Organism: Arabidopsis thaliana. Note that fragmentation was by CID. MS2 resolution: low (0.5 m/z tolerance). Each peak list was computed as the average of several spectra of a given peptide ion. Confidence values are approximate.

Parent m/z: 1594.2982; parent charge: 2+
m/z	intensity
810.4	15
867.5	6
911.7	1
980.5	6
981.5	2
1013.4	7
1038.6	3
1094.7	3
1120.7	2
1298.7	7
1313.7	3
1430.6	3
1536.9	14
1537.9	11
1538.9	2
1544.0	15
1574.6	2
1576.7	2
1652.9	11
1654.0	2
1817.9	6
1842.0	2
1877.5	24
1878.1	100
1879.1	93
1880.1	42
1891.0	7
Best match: [+304.2054]-SDGFVVQTGDPEGPAEGFIDPSTEK[+304.2054]
Probability correct: 60%
Ion assignments: 810.4 -> b5, 980.5 -> y6, 981.5 -> y6 M+1, 1120.7 -> b8-18, 1536.9 -> b12, 1537.9 -> b12 M+1, 1878.1 -> y15, 1879.1 -> y15 M+1, 1891.0 -> b16